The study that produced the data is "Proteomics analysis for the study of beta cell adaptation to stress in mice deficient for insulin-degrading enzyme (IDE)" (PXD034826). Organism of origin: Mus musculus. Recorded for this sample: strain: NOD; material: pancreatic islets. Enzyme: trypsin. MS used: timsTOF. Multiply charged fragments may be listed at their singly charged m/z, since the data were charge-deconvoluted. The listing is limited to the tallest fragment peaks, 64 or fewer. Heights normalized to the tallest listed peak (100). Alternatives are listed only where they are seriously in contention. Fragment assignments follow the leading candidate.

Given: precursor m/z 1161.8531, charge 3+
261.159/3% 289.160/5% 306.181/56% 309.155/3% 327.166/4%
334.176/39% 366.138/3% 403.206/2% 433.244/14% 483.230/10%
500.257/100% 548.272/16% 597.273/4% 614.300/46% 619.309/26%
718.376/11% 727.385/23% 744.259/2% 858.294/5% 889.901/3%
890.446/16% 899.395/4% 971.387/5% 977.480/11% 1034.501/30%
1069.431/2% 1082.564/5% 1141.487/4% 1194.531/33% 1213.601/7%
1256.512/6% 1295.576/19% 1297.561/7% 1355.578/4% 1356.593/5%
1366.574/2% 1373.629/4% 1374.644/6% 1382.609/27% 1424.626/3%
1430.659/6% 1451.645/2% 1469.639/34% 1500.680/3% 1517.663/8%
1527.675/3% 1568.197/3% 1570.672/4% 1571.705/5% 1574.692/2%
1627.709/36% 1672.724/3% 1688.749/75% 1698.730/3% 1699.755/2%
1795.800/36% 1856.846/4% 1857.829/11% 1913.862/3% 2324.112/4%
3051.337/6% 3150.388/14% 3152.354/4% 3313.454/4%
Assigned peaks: 289.160 (y2 +NR) | 403.206 (y3 +N) | 500.257 (y4 +P) | 614.300 (y5 +N) | 727.385 (y6 +L) | 890.446 (y7 +Y) | 977.480 (y8 +S) | 1034.501 (y9 +G) | 1194.531 (y10 +C[+57.0215]) | 1295.576 (y11 +T) | 1382.609 (y12 +S) | 1469.639 (y13 +S) | 1570.672 (y14 +T) | 1627.709 (y15 +G) | 1698.730 (y16 +A) | 1795.800 (y17 +P) | 3051.337 (y29) | 3150.388 (y30 +V) | 3313.454 (y31 +Y) | 334.176 (b2 +[+57.0215]-IY) | 433.244 (b3 +V) | 548.272 (b4 +D) | 619.309 (b5 +A) | 718.376 (b6 +V) | 1082.564 (b9 +INH) | 1213.601 (b10 +M) | 1373.629 (b11 +C[+57.0215]) | 1430.659 (b12 +G) | 1574.692 (b14 +SG) | 1688.749 (b15 +N) | 1856.846 (b17 +PA) | 1913.862 (b18 +G) | 1297.561 (b25^2) | 483.230 (y4-17) | 597.273 (y5-17) | 1451.645 (y13-18) | 889.901 (y17-17^2) | 1424.626 (y27-17^2) | 1356.593 (b11-17) | 306.181 (a2) | 327.166 (internal PAGT) | 1374.644 (b11 M+1)
Suggested sequence: [+57.0215]-IYVDAVINHMC[+57.0215]GSGNPAGTSSTC[+57.0215]GSYLNPNNR 80%